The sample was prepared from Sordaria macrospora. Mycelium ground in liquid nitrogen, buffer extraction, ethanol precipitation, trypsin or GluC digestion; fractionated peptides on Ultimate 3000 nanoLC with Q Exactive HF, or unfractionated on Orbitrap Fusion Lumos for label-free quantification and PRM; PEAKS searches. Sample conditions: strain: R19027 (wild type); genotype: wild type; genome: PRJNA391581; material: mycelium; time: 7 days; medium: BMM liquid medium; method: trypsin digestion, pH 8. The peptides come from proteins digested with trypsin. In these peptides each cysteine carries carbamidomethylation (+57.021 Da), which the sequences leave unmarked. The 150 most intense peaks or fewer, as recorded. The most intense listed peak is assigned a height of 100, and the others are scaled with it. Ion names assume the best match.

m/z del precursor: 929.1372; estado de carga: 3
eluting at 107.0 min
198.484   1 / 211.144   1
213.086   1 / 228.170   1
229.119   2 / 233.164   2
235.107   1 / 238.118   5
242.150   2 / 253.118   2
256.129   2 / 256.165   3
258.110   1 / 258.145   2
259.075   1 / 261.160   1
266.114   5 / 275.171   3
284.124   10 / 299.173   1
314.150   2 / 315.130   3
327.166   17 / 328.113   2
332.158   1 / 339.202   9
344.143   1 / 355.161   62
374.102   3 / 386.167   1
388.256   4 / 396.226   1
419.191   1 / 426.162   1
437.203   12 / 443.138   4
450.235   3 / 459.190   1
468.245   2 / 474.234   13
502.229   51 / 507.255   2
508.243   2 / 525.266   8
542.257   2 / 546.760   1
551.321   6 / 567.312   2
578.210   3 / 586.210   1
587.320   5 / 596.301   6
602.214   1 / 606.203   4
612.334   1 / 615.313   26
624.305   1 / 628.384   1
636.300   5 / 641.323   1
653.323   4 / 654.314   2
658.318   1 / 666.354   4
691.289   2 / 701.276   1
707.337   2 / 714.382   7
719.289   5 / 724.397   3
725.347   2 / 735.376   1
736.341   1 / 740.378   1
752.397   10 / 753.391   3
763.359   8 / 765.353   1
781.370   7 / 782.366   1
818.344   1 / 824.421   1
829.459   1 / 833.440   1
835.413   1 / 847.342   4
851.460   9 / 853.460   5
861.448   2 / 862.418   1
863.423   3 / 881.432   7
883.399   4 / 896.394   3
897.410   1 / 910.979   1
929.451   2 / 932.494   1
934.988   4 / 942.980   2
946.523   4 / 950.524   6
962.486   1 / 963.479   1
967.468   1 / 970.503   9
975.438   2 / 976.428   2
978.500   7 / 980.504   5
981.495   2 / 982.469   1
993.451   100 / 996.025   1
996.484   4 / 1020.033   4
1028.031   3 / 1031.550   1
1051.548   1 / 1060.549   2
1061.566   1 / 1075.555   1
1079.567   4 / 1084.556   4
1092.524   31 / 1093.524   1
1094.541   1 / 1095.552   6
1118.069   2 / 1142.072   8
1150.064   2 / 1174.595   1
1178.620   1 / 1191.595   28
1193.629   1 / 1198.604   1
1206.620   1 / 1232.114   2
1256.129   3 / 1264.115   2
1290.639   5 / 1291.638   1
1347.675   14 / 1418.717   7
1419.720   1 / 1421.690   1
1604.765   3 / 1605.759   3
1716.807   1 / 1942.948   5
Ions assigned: y2+ +QK (275.171); y3+ +L (388.256); y4+ +Y (551.321); y5+ +D (666.354); y6+ +D (781.370); y7+ +D (896.394); y8+ +P (993.451); y9+ +V (1092.524); y9++ (546.760); y10+ +V (1191.595); y10++ (596.301); y11+ +V (1290.639); y12+ +G (1347.675); y13+ +A (1418.717); y15+ +GE (1604.765); y18+ +PIQ (1942.948); b2+ +(pyro)-ET (213.086); b3+ +A (284.124); b4+ +A (355.161); b5+ +F (502.229); b6+ +I (615.313); b7+ +V (714.382); y2-NH3+ (258.145); y6-H2O+ (763.359); y8-H2O+ (975.438); y8-NH3+ (976.428); b3-H2O+ (266.114); b14-NH3+ (1421.690); a3+ (256.129); a4+ (327.166); a5+ (474.234); a6+ (587.320); internal PI (211.144); internal VE (229.119); internal FI-CO (233.164); internal IQ (242.150); internal GVV (256.165); internal GEA (258.110); internal FI (261.160); internal IQG (299.173); internal QGE (315.130); internal PDD (328.113); internal PIQ (339.202); internal QGEA (386.167); internal PIQG (396.226); internal PDDD (443.138); internal EPIQ (468.245); internal PIQGE (525.266); internal PDDDY (606.203); internal PDDDYL (719.289); y9+ isotope (1093.524); y11+ isotope (1291.638); y13+ isotope (1419.720); y15+ isotope (1605.759)
Assignment: (pyro)-ETAAFIVEPIQGEAGVVVPDDDYLQK (prob. 75%); or another sequence or form (prob. 25%)